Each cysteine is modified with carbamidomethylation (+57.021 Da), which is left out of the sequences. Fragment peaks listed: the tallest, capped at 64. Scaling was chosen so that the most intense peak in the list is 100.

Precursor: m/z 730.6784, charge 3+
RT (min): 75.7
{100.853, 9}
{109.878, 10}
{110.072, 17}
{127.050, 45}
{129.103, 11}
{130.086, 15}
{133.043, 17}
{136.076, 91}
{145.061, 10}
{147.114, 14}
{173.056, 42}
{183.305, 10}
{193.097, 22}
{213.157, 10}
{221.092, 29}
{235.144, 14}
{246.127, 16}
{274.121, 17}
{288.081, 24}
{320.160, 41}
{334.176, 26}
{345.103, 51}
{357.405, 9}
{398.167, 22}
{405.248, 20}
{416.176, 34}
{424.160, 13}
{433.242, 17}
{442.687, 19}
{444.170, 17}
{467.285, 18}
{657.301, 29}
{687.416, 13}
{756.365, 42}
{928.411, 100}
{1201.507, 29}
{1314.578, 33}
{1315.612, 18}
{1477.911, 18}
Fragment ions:
- y1+ +K, 147.114
- y6+, 657.301
- y7+ +V, 756.365
- y9+ +GD, 928.411
- y11+ +CI, 1201.507
- b2+ +N[Deamidated]G, 173.056
- b3+ +D, 288.081
- b4+ +G, 345.103
- b5+ +V, 444.170
- y1-H2O+, 129.103
- y1-NH3+, 130.086
- a2+, 145.061
- a5+, 416.176
- int GY-CO, 193.097
- int GY, 221.092
- int LC-CO, 246.127
- int LC, 274.121
- int GYV, 320.160
- int LGY, 334.176
- int GHND, 424.160
- int VLGY, 433.242
- immonium H, 110.072
- immonium C(cam), 133.043
- immonium Y, 136.076
Likeliest peptide: N[Deamidated]GDGVLGYVLCIGDVGHNDSK
Reliability: fairly confident, 90%
Competing matches: none
Modifications: deamidation on N1
Error: +3.4 ppm
Intensity explained: 73%
Cleavages seen: 9 of 20
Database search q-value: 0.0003
Protein: Glucose/galactose-binding lipoprotein (HMPREF9195_01199, A0AA87NS62)
Location: 98-118
Observed mass: 2189.013 Da
Order taken from the database: N1-G2, L6-L10, C11-I12, G13-D14, G16-S20

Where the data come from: The sample: material: cell pellet. The protein sample was treated with trypsin for digestion. The experiment used Q Exactive as its mass spectrometer.